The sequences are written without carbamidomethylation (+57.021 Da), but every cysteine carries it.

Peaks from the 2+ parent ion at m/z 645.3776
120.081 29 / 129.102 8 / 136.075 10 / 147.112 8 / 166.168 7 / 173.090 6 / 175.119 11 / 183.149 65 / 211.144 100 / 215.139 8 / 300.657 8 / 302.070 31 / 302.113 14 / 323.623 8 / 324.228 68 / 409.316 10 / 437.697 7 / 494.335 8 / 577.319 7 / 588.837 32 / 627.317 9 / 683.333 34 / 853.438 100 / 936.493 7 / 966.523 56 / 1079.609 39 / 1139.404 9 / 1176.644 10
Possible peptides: {"LPILGLSSSQFK": "99%"}
Backbone bonds with an ion: 7 of 11 | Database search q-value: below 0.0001 | Protein match: 4-hydroxy-tetrahydrodipicolinate synthase (dapA, A0A3S6QPS5) | Protein positions: 271-282 | Organism: Liquorilactobacillus hordei | Measured neutral mass: 1288.741 Da
Assigned peaks:
immonium F: 120.081
y1-H2O: 129.102
y1: 147.112
a2: 183.149
b2: 211.144
b3: 324.228
b5: 494.335
y11++: 588.837
y6: 683.333
y8: 853.438
y9: 966.523
y10: 1079.609

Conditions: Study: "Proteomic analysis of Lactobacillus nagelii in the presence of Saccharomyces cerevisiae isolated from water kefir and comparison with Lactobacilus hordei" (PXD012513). Sample details: organism: Liquorilactobacillus hordei; strain: TMW 1.1822; material: whole culture cells; treatment: none (single culture); time: 10 hour; medium: water kefir medium. Digestion was done with trypsin. MS instrument: Q Exactive HF | fragmentation: HCD.